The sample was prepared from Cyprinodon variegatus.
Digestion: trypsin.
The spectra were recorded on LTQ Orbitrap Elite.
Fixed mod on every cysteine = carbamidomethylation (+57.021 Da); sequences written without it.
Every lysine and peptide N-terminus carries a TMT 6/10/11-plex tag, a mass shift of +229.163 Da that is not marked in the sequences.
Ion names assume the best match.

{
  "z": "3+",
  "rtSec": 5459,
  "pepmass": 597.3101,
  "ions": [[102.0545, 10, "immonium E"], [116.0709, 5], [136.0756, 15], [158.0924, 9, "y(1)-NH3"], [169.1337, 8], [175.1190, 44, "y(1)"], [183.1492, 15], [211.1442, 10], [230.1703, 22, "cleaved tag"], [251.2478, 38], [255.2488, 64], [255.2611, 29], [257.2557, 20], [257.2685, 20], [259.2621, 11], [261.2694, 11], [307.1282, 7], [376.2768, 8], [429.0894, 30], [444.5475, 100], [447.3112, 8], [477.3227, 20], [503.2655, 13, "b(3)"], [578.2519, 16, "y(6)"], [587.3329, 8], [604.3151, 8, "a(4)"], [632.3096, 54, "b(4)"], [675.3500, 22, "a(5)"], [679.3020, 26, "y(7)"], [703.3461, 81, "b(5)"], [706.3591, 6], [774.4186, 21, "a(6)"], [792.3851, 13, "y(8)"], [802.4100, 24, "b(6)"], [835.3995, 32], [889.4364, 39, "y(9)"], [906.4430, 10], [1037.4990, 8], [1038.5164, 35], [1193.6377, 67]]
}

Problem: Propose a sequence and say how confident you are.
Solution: GTDEAVVPLTGGSSDR (confidence 0.99)

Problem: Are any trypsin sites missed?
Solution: Zero missed sites.

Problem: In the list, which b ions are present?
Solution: b3, b4, b5 and b6.